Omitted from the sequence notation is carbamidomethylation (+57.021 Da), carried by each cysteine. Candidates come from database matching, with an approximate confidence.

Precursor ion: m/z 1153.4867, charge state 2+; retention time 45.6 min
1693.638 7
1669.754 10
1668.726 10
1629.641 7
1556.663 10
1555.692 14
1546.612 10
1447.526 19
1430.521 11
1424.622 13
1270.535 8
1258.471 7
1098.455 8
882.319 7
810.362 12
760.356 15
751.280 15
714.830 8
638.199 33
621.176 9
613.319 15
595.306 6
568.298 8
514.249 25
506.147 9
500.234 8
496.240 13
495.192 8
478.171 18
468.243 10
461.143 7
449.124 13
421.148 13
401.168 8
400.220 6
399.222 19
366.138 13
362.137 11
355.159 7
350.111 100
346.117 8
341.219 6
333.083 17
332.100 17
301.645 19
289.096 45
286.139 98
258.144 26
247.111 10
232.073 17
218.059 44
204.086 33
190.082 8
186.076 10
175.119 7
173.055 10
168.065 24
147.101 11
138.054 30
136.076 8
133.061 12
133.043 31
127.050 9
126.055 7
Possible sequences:
1) DGLLDVM(+15.99)VGDNHAAMLCGACGN, probability 99%
Mods: oxidation on M7
Molecular formula: C91H148N28O34S4
Monoisotopic mass: 2304.9596 Da
Mass error: -0.3 ppm
Matched intensity: 71%
Bonds covered: 15 of 21
Protein match: Mucin-2 (Fcgbpl1, E9PVG8)
Organism: Mus musculus
Observed mass: 2304.959 Da
Termini: one end was not made by the enzyme
Fragment ions: {"133.043": "immonium C(cam)", "133.061": "y1", "173.055": "b2", "190.082": "y2", "218.059": "int CG", "232.073": "int AC", "247.111": "int VM(+15.99)", "258.144": "a3", "286.139": "b3", "289.096": "int CGA", "332.100": "y3-18", "333.083": "y3-17", "346.117": "int GACG", "350.111": "y3", "362.137": "int DVM(+15.99)", "399.222": "b4", "421.148": "y4", "449.124": "int CGAC", "461.143": "y5-17", "478.171": "y5", "496.240": "b5-18", "514.249": "b5", "595.306": "b6-18", "613.319": "b6", "621.176": "y6-17", "638.199": "y6", "751.280": "y7", "760.356": "b7", "882.319": "y8", "1258.471": "y12-17", "1424.622": "b14", "1430.521": "y14-17", "1447.526": "y14", "1546.612": "y15", "1555.692": "b15", "1629.641": "y16-64", "1693.638": "y16"}

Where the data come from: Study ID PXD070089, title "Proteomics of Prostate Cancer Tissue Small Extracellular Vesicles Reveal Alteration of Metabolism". organism=Mus musculus. Sample details: material: prostate tissue small extracellular vesicles; extract: ultracentrifugation with iodixanol density cushion. Cleavage enzyme: trypsin. The peptide ions were fragmented by HCD; the mass spectrometer was Q Exactive HF.